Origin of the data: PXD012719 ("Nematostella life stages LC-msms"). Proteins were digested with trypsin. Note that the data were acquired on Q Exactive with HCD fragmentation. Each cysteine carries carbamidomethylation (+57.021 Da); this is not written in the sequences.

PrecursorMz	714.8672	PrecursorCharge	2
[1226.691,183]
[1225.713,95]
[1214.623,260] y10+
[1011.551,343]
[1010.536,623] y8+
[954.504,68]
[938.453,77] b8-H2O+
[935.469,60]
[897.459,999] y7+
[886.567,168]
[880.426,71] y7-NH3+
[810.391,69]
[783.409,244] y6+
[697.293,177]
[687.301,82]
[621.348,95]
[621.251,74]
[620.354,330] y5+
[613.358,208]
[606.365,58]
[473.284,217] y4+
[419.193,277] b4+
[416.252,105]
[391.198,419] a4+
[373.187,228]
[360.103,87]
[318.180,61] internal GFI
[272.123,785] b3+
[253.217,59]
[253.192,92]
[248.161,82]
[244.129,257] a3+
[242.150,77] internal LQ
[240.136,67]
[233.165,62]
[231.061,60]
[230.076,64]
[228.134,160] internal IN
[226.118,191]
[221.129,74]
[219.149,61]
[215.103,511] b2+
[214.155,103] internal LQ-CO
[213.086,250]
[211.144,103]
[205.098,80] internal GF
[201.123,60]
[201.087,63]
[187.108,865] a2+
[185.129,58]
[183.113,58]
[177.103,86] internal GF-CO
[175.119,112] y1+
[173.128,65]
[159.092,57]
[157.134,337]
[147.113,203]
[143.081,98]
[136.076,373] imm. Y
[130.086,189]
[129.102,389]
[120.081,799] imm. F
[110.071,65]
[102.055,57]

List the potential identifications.
DVGFINYFGLQR
How sure: 0.99
Alternative assignments: none

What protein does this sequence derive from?
Pseudouridylate synthase 7 homolog (NEMVEDRAFT_v1g139787, A7T011), residues 255 to 266.